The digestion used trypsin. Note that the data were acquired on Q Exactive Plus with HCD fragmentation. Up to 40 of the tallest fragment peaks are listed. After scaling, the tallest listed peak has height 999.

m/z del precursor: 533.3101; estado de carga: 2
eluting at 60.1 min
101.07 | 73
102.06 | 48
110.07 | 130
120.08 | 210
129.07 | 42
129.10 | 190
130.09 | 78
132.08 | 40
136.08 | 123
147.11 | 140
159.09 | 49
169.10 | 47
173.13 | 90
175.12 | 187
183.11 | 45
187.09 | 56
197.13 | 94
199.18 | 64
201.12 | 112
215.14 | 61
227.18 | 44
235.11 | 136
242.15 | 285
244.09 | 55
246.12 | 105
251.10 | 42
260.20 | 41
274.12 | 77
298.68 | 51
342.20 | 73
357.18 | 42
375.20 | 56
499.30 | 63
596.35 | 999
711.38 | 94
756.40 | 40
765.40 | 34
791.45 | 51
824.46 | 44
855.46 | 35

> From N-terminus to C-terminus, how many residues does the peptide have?
The peptide has 11 residues.

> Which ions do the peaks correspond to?
101.07: a2, 129.07: b2, 175.12: y1, 199.18: internal LL-CO, 227.18: internal LL, 242.15: b3, 298.68: y6²⁺, 342.20: internal LLD, 499.30: y5, 596.35: y6, 711.38: y7, 824.46: y8

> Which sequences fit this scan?
GALLDPGPLGR (99%)

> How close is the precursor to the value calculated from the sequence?
From the calculated m/z, 533.3062, an error of +7.3 ppm follows.

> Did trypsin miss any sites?
No missed cleavages.

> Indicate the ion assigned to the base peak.
The peak at m/z 596.35 is y6: the last 6 residues (PGPLGR), charge 1+.

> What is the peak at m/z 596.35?
The signal at m/z 596.35 corresponds to y6, namely the last 6 residues (PGPLGR), charge 1+.